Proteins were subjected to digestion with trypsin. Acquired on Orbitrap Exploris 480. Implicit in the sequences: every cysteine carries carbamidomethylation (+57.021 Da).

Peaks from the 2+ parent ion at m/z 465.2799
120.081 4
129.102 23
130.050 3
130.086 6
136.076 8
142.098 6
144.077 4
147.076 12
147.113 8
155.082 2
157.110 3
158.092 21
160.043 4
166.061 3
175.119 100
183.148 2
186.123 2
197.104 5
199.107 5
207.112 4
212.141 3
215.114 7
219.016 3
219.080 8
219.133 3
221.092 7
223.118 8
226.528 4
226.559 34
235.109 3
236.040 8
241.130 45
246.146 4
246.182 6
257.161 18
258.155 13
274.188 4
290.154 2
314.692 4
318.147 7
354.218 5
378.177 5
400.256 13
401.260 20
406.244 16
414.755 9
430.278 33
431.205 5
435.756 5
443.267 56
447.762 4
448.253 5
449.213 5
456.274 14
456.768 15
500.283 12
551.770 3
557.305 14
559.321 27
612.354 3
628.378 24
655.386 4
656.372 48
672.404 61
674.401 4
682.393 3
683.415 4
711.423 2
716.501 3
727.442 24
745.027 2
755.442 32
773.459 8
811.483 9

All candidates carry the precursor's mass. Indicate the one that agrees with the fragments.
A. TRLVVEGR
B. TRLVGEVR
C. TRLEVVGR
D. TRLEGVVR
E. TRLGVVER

TRLEGVVR (D). Looking at matched b and y ions, we get 6 for A, 8 for B, 8 for C, 11 for D and 6 for E.

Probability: 0.99
Marked peaks: 157.110 is y1-H2O | 158.092 is y1-NH3 | 175.119 is y1 | 241.130 is b2-NH3 | 257.161 is y2-NH3 | 258.155 is b2 | 274.188 is y2 | 406.244 is y7-NH3 2+ | 414.755 is y7 2+ | 430.278 is y4 | 456.274 is prec-H2O 2+ | 456.768 is prec-NH3 2+ | 500.283 is b4 | 557.305 is b5 | 559.321 is y5 | 628.378 is a6 | 656.372 is b6 | 672.404 is y6 | 727.442 is a7 | 755.442 is b7 | 811.483 is y7-NH3